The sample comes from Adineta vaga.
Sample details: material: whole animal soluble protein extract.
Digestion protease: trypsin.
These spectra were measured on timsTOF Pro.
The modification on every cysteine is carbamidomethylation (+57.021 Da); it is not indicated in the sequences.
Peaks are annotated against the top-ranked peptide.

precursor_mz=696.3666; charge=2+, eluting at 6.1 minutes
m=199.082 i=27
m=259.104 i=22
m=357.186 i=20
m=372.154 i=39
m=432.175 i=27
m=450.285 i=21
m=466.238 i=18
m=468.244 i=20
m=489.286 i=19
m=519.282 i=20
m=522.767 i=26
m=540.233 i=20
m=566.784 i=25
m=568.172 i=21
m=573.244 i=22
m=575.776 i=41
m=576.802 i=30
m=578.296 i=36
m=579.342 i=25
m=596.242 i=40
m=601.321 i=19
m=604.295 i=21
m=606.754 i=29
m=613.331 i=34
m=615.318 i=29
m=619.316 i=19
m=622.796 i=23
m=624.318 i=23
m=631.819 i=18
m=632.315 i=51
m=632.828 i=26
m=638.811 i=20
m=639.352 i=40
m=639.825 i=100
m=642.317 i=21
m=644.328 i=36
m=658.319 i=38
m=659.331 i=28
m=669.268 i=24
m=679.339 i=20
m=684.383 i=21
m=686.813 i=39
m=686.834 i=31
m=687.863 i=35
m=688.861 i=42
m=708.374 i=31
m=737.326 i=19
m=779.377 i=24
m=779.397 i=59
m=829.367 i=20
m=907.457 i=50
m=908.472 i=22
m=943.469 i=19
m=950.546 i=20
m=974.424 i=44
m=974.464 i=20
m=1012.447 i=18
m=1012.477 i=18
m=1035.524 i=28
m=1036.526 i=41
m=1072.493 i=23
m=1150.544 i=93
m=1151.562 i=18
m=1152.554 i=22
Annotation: 450.29 = y3, 708.37 = y5, 779.40 = y6, 907.46 = y7, 1035.52 = y8, 1150.54 = y9, 575.78 = y9++, 639.83 = y10++, 613.33 = b5, 468.24 = b4-NH3, 1072.49 = b9-NH3, 687.86 = parent-NH3++
Best match: IKDQQAEEFRK
Conf.: very high
PTMs: none | Chemical formula: C60H98N18O20 | Monoisotopic mass: 1390.7205 Da | Error: -1.3 ppm | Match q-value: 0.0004 | Neutral mass: 1390.719 Da | Residues whose order the peaks leave open: F9-K11